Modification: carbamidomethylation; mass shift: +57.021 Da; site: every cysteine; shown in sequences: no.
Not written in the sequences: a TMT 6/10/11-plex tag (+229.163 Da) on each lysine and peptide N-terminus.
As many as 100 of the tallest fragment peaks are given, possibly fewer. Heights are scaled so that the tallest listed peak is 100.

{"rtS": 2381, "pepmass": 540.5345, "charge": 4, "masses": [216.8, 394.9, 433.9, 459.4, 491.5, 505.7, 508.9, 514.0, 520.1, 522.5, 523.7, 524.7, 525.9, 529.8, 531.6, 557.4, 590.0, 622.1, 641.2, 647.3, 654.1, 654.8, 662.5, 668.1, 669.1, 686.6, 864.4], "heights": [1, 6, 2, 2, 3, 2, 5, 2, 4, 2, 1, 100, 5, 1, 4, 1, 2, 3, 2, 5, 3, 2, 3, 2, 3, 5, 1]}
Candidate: KSM[Oxidation]YEEEINETRR
Estimated probability: 99%
Other possibilities: none
Precursor error: -0.2 ppm
Matched intensity: 68%
Bond coverage: 4 of 12
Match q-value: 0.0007
Protein: Lamin-B1 (LMNB1, P20700)
Location: 209-221
Protein's organism: Homo sapiens
Precursor neutral mass: 2158.109 Da
Order not fixed by the main ion series: S2-E6, I8-R12
Peak identities: [(394.9, "y6(2+)"), (524.7, "y12(3+)"), (622.1, "b6(2+)"), (662.5, "b12(3+)"), (686.6, "b7(2+)")]

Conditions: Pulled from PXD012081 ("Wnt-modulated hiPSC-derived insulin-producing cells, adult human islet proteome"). This sample is of Homo sapiens origin. Experimental condition: run type: fraction series; material: hiPSC-derived pancreatic endocrine cells and adult pancreatic islets (mixed in TMT pool); extract: basic pH reversed-phase peptide fraction. The peptides result from digestion with trypsin. Data were collected with CID fragmentation on Orbitrap Fusion. The fragment scans are low resolution (about ±0.5 m/z).